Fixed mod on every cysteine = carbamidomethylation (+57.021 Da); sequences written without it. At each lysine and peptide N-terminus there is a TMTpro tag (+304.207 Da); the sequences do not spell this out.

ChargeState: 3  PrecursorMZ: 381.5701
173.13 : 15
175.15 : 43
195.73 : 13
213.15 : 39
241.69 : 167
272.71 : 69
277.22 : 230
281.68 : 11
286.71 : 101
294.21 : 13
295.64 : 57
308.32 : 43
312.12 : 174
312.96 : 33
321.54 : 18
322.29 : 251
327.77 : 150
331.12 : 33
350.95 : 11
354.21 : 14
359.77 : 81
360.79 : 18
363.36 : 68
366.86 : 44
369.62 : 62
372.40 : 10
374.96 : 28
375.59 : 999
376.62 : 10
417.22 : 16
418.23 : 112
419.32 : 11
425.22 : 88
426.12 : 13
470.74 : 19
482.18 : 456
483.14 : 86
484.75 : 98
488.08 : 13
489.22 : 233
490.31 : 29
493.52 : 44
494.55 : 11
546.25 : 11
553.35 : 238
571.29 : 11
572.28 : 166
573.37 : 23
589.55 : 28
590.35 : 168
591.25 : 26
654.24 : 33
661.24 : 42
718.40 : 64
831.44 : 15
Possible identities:
1. LQTAIHR (fairly confident)
Monoisotopic mass: 1141.6892 Da
Precursor mass error: -0.7 ppm
Matched intensity: 37%
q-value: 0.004
Species: Homo sapiens
Observed mass: 1141.688 Da
Order not shown by the fragments: Q2-A4
Identified fragments:
173.13 : 15 ?
175.15 : 43 y1
195.73 : 13 ?
213.15 : 39 y3++
241.69 : 167 ?
272.71 : 69 ?
277.22 : 230 ?
281.68 : 11 ?
286.71 : 101 ?
294.21 : 13 ?
295.64 : 57 ?
308.32 : 43 ?
312.12 : 174 y2
312.96 : 33 ?
321.54 : 18 ?
322.29 : 251 ?
327.77 : 150 ?
331.12 : 33 ?
350.95 : 11 ?
354.21 : 14 ?
359.77 : 81 b4++
360.79 : 18 ?
363.36 : 68 y6++
366.86 : 44 ?
369.62 : 62 ?
372.40 : 10 ?
374.96 : 28 ?
375.59 : 999 precursor-H2O+++
376.62 : 10 ?
417.22 : 16 ?
418.23 : 112 b1
419.32 : 11 b1 13C
425.22 : 88 y3
426.12 : 13 y3 13C
470.74 : 19 ?
482.18 : 456 ?
483.14 : 86 ?
484.75 : 98 b6++
488.08 : 13 ?
489.22 : 233 ?
490.31 : 29 ?
493.52 : 44 ?
494.55 : 11 ?
546.25 : 11 ?
553.35 : 238 ?
571.29 : 11 ?
572.28 : 166 ?
573.37 : 23 ?
589.55 : 28 ?
590.35 : 168 ?
591.25 : 26 ?
654.24 : 33 ?
661.24 : 42 ?
718.40 : 64 b4
831.44 : 15 b5

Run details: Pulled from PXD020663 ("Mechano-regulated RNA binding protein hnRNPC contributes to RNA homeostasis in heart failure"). The biological material was derived from Homo sapiens. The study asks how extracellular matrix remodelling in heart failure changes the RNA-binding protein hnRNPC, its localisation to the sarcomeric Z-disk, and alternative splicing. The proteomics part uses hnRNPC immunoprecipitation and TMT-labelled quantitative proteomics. Enzyme: trypsin. The spectra come from Orbitrap Fusion Lumos, and fragmentation was by CID. Fragments were measured at unit resolution, so match them within 0.5 m/z.